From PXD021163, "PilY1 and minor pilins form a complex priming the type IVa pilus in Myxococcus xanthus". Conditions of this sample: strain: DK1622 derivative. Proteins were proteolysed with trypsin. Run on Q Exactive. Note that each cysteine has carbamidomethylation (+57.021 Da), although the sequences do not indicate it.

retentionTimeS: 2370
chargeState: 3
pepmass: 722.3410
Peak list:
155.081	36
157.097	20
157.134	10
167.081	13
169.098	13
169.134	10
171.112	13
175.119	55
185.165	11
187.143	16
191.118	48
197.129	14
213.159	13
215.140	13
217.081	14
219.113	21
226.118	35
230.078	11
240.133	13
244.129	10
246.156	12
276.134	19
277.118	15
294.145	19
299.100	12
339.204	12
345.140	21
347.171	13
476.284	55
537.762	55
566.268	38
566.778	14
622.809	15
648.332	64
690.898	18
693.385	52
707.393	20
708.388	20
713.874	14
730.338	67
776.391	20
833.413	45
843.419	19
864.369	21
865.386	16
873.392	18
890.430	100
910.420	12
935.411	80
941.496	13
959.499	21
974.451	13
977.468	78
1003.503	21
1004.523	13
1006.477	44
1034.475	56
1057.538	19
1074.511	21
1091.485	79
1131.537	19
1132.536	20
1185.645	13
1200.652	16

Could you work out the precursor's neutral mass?
It is 2164.001 Da, since (m/z − 1.00728) × 3 gives that value.

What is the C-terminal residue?
R (arginine).

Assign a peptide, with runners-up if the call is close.
AFQMDRDAVGPSGGQGDSLTR
ID confidence: 99%

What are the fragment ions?
175.119 = y1 | 476.284 = y4 | 648.332 = y6 | 776.391 = y7 | 833.413 = y8 | 890.430 = y9 | 977.468 = y10 | 1074.511 = y11 | 537.762 = y11 2+ | 1131.537 = y12 | 566.268 = y12 2+ | 219.113 = b2 | 347.171 = b3 | 864.369 = b7 | 935.411 = b8 | 1034.475 = b9 | 1091.485 = b10 | 191.118 = a2 | 1006.477 = a9 | 155.081 = int. GP | 157.097 = int. VG | 171.112 = int. AV | 187.143 = int. LT-CO | 197.129 = int. LT-H2O | 215.140 = int. LT | 276.134 = int. FQ | 1132.536 = y12 isotope

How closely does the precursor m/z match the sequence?
Using the theoretical m/z of 722.3395, one obtains an error of +2.0 ppm.

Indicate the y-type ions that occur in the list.
y1, y4, y6, y7, y8, y9, y10, y11 and y12.